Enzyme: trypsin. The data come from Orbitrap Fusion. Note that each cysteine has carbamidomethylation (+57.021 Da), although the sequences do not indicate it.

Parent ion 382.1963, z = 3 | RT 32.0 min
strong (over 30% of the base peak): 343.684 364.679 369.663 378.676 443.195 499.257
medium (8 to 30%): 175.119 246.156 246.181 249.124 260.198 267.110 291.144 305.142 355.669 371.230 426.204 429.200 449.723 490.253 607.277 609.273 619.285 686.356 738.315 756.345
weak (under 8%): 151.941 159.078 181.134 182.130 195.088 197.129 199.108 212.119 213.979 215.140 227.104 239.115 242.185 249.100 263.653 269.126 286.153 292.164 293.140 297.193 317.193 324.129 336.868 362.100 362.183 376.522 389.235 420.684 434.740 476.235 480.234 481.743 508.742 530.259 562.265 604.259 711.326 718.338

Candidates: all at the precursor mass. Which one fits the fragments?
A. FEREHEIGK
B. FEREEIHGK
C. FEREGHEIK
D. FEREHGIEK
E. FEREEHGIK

C

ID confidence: 99%
Peak annotations:
- 499.257: y8^2
- 378.676: b6^2
- 443.195: b7^2
- 756.345: b6
- 260.198: y2
- 371.230: y3-H2O
- 619.285: b5
- 249.124: a2
- 490.253: y8-H2O^2
- 480.234: int. REGH
- 434.740: y7^2
- 263.653: y4^2
- 389.235: y3
- 562.265: b4
- 376.522: parent-NH3^3
- 292.164: y5^2
- 324.129: int. EGH
- 242.185: y2-H2O